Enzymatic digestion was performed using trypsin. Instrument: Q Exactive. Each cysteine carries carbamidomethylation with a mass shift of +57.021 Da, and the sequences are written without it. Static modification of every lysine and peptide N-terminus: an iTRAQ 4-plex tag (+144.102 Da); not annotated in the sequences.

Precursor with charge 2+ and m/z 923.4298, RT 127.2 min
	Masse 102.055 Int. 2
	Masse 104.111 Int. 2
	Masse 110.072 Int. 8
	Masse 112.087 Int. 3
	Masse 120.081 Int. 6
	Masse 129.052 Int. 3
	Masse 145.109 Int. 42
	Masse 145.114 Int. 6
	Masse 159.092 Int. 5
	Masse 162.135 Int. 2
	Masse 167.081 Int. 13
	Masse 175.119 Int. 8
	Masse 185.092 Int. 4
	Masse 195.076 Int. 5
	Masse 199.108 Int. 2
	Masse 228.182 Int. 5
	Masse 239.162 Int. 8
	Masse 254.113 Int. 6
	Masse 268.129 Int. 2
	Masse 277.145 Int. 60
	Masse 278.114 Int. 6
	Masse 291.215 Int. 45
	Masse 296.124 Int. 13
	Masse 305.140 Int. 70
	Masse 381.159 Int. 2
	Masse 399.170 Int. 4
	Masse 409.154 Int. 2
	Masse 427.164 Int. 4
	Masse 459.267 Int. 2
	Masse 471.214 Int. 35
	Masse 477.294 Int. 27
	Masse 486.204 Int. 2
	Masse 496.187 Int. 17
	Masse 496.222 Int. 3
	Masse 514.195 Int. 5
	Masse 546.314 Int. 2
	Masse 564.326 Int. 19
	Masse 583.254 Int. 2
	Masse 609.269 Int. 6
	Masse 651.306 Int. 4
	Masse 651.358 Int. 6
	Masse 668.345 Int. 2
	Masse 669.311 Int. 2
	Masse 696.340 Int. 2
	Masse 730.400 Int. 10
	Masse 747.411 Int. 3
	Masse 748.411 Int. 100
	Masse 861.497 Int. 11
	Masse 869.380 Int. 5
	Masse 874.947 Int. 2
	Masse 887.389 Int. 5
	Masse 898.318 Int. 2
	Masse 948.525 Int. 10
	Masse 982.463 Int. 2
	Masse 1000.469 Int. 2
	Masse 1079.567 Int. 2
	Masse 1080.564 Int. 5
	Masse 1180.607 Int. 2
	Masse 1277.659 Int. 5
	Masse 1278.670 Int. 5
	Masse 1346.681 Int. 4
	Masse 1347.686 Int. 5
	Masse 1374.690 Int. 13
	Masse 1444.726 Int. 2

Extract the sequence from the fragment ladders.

Neutral mass 1844.845 Da (precursor m/z 923.4298, 2+).

Stepping through the y ions from the C-terminus, beginning from water plus a proton (19.018):
y1 291.215: +272.197 = K(+144.10)
y2 477.294: +186.079 = W
y3 564.326: +87.032 = S
y4 651.358: +87.032 = S
y5 748.411: +97.053 = P
y6 861.497: +113.086 = L/I
y7 948.525: +87.028 = S
y8 1079.567: +131.042 = M
y9 1180.607: +101.040 = T
y10 1277.659: +97.052 = P
Final y -> MH+: 568.19 = residues left unassigned

So far the sequence reads [568.19]PTMSLPSSWK, with masses in place of the unread parts. Mass does not tell L from I, so L stands for either.

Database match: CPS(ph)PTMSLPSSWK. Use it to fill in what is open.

Gap 568.19 -> (itraq4)-C(cam)PS(ph) (568.184)
Its calculated mass is 1844.845 Da, and the precursor gives 1844.845.

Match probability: 0.99
Peak assignments: 145.109: cleaved tag, 159.092: immonium W, 167.081: int PS-H2O, 185.092: int PS, 199.108: int PT, 277.145: a(1), 291.215: y(1), 305.140: b(1), 471.214: b(3)-H3PO4, 477.294: y(2), 546.314: y(3)-H2O, 564.326: y(3), 651.358: y(4), 669.311: b(5)-H3PO4, 730.400: y(5)-H2O, 748.411: y(5), 861.497: y(6), 887.389: b(7)-H3PO4, 948.525: y(7), 1000.469: b(8)-H3PO4, 1079.567: y(8), 1180.607: y(9), 1277.659: y(10), 1278.670: y(10) M+1, 1346.681: y(11)-H3PO4, 1347.686: y(11)-H3PO4 M+1